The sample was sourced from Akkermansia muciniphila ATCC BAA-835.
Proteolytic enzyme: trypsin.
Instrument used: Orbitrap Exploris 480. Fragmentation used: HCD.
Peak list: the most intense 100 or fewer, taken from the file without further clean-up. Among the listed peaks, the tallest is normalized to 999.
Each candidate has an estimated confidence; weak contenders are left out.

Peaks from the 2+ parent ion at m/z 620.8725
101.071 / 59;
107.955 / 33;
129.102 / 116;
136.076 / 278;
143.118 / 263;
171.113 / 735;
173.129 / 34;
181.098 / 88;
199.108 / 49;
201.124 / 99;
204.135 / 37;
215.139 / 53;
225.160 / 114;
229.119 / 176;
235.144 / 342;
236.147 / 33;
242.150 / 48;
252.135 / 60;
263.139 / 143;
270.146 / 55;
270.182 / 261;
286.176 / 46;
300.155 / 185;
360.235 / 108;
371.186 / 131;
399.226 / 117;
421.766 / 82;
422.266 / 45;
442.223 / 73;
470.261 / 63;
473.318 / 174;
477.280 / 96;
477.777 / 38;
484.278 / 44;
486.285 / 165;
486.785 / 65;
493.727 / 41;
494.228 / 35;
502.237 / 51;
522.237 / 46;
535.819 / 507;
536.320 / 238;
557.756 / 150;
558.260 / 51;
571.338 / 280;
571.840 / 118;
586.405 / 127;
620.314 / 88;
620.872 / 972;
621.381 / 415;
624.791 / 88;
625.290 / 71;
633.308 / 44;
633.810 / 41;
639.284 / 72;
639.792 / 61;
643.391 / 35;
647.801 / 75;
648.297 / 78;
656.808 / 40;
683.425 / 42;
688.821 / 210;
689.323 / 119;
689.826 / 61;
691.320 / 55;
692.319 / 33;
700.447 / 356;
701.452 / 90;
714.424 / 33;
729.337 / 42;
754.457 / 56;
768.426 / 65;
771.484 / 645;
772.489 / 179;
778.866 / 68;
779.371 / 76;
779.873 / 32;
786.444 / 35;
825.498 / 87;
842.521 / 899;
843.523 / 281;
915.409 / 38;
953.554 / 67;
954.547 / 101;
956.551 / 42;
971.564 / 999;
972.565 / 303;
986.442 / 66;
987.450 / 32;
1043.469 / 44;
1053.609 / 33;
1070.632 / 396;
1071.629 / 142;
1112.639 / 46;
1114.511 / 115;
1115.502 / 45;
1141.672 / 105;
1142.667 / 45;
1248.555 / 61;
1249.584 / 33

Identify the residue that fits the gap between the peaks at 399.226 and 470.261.
Between the peaks lies a gap of 71.035, matching alanine (A), for which the residue mass is 71.037.

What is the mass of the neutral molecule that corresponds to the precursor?
Evaluating 2 × (m/z − 1.00728) gives 1239.730 Da.

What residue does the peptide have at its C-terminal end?
Lysine, symbol K.

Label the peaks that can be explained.
129.102: y_1-H2O, 143.118: a_2, 171.113: b_2, 201.124: int VE-CO, 204.135: y_2, 229.119: int VE, 270.182: b_3, 300.155: int AVE, 360.235: y_3, 399.226: b_4, 421.766: y_8(2+), 422.266: y_8(2+)+i, 470.261: b_5, 473.318: y_4, 477.280: y_9-H2O(2+), 477.777: y_9-H2O(2+)+i, 486.285: y_9(2+), 486.785: y_9(2+)+i, 535.819: y_10(2+), 536.320: y_10(2+)+i, 571.338: y_11(2+), 571.840: y_11(2+)+i, 586.405: y_5, 620.872: prec(2+), 683.425: y_6-NH3, 700.447: y_6, 701.452: y_6+i, 754.457: y_7-NH3, 768.426: b_8, 771.484: y_7, 772.489: y_7+i, 825.498: y_8-NH3, 842.521: y_8, 843.523: y_8+i, 953.554: y_9-H2O, 971.564: y_9, 972.565: y_9+i, 1053.609: y_10-NH3, 1070.632: y_10, 1071.629: y_10+i, 1141.672: y_11, 1142.667: y_11+i

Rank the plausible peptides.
{"VAVEAANILRGK": "99%"}